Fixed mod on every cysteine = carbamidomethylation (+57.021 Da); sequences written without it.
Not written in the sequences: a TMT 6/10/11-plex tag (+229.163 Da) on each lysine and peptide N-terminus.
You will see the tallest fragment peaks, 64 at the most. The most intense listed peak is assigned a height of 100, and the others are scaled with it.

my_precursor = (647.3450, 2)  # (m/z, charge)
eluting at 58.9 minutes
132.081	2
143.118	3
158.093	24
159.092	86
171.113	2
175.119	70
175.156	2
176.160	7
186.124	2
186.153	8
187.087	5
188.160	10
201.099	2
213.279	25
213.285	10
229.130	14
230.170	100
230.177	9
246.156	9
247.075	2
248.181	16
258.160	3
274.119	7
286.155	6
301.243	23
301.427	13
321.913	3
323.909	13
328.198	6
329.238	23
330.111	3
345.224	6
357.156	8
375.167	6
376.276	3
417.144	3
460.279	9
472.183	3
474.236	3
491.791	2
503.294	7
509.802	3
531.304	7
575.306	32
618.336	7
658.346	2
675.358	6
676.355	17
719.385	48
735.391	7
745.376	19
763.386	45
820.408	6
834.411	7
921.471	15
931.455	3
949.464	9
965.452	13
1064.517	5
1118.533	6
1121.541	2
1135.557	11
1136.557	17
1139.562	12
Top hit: VMDTSWVAR 99%
Molecular formula: C54[13C]4H93N14[15N]O16S; Precursor mass error: +0.3 ppm; Backbone bonds with an ion: 8 of 8; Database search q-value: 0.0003; Protein: Rho GTPase-activating protein 44 (Arhgap44, Q5SSM3); Position in protein: 519-527
Interpreted peaks: internal VA-CO (143.118), y1-NH3 (158.093), immonium W (159.092), internal VA (171.113), y1 (175.119), y2-NH3 (229.130), intact tag (230.170), y2 (246.156), internal MD (247.075), internal WV-CO (258.160), internal SW (274.119), internal WV (286.155), a1 (301.243), y3-NH3 (328.198), b1 (329.238), y3 (345.224), internal TSW-H2O (357.156), internal TSW (375.167), b2 (460.279), internal TSWV (474.236), y4 (531.304), b3 (575.306), y5 (618.336), b4-H2O (658.346), b4 (676.355), y6 (719.385), a5 (735.391), b5-H2O (745.376), b5 (763.386), y7 (834.411), a6 (921.471), b6-H2O (931.455), b6 (949.464), y8 (965.452)

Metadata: Species: Mus musculus. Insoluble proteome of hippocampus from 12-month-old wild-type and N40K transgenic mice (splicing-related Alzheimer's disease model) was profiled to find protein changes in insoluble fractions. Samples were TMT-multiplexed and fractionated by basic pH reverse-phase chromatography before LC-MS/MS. Recorded for this sample: run type: fraction series; material: hippocampus; time: 12 months of age; extract: RIPA-insoluble fraction (8 M urea, 2% SDS); tmt mix: wild type and N40K transgenic; fraction: 15. The sample was digested using trypsin. The peptide ions were fragmented by HCD; the mass spectrometer was Q Exactive HF.